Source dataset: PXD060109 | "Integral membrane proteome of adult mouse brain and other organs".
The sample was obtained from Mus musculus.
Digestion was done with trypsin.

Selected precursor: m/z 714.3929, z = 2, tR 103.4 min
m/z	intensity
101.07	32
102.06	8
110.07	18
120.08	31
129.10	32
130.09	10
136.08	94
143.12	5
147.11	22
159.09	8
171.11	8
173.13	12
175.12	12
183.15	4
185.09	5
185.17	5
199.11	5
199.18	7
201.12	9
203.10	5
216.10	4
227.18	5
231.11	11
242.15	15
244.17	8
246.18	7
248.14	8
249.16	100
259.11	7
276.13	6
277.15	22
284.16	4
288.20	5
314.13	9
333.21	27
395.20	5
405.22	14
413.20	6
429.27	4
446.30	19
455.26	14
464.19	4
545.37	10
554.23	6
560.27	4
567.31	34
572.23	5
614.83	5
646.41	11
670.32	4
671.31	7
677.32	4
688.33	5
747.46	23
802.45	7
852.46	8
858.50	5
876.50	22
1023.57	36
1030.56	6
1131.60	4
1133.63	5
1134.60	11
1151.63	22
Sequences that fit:
1. YIQFETLVSSIK - 0.98
Modifications: none
Theoretical neutral mass: 1426.7708 Da
Bonds covered: 6 of 11
Protein match: Flavin-containing monooxygenase (Fmo6, J3QMN6)
Location: 103-114
Measured neutral mass: 1426.771 Da
Annotated peaks:
y1	147.11
y6	646.41
y7	747.46
y8	876.50
y9	1023.57
y10	1151.63
b2	277.15
y1-H2O	129.10
y1-NH3	130.09
y8-H2O	858.50
y10-H2O	1133.63
y10-NH3	1134.60
y10-H2O++	567.31
a2	249.16
int(SI-CO)	173.13
int(SI)	201.12
int(IQ)	242.15
int(QF-CO)	248.14
int(QF)	276.13
Q immonium	101.07
E immonium	102.06
F immonium	120.08
Y immonium	136.08